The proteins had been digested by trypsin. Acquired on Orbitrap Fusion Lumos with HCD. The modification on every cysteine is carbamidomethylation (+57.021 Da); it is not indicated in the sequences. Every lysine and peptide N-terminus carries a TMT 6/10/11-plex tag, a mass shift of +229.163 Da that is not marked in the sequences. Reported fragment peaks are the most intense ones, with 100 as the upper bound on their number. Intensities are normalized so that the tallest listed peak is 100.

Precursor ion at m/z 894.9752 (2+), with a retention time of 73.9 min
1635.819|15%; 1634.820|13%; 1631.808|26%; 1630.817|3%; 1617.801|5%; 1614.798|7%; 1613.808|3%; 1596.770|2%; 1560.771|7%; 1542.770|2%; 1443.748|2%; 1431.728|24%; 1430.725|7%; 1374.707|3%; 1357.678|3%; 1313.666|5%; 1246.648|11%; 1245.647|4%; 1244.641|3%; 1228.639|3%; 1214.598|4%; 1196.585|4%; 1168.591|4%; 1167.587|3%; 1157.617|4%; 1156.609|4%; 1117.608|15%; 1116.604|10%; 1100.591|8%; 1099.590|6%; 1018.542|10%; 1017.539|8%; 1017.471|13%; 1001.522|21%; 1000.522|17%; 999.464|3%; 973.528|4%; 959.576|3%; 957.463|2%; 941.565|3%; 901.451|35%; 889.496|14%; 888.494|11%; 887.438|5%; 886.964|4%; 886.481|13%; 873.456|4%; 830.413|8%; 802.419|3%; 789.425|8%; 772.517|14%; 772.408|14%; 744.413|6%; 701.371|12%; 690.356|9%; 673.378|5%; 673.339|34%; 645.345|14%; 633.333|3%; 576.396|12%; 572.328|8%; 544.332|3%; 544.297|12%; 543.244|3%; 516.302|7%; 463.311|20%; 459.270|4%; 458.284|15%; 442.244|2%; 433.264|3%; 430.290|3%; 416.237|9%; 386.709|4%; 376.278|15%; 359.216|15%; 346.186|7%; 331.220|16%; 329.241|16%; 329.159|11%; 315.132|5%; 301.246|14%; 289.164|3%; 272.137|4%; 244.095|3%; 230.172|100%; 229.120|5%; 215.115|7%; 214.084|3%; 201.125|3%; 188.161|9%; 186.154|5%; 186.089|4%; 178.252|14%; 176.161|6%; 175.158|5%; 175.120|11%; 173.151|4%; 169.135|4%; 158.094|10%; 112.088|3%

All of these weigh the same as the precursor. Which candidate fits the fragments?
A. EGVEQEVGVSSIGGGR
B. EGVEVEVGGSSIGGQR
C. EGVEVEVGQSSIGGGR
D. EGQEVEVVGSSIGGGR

Candidate D.

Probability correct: 99%
Fragment assignments:
immonium R-NH3	112.088
y1-NH3	158.094
y1	175.120
y2-NH3	215.115
cleaved tag	230.172
y3-NH3	272.137
y3	289.164
int(GQE)	315.132
y4-NH3	329.159
a1	331.220
y4	346.186
b1	359.216
b2	416.237
y5-NH3	442.244
y5	459.270
a3	516.302
b3	544.297
y7	633.333
a4	645.345
b4	673.339
y8	690.356
a5	744.413
b5	772.408
y9	789.425
a6	873.456
y10	888.494
b6	901.451
b7	1000.522
b7 13C	1001.522
y11	1017.539
y11 13C	1018.542
b8	1099.590
b8 13C	1100.591
y12	1116.604
b9	1156.609
b9 13C	1157.617
y13	1245.647
y15	1430.725
b12	1443.748